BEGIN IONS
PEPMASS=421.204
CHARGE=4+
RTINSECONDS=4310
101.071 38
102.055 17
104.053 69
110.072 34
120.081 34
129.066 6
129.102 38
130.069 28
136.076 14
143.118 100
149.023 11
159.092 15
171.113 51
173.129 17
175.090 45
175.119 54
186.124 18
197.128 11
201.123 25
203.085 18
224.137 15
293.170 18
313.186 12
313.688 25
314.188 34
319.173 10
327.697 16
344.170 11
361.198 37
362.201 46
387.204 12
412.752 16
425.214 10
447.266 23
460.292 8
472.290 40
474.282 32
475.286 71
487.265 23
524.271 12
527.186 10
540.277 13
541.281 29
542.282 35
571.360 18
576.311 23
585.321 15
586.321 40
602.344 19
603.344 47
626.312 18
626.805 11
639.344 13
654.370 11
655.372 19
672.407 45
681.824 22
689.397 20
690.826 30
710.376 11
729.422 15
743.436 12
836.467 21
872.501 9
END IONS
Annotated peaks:
447.266: y4
224.137: y4++
576.311: y5
689.397: y6
836.467: y7
487.265: y8++
626.312: y10++
690.826: y11++
203.085: b2
129.102: y1-H2O
681.824: y11-H2O++
175.090: a2
102.055: imm. E
104.053: imm. M
110.072: imm. H
120.081: imm. F
136.076: imm. Y
Best match: MAVEYDHFIESGRK
Confidence in the match: near certain
Modified residues: none; Elemental formula: C74H112N20O23S; Explained intensity: 28%; Backbone bonds with an ion: 8 of 13; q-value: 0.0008; Measured neutral mass: 1680.787 Da; Order taken from the database: M1-A2, Y5-D6, S11-K14

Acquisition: Sample species: Macaca mulatta. Sample details: material: cerebrospinal fluid. Proteolysis was carried out with trypsin. Note that the data were acquired on Q Exactive with HCD fragmentation.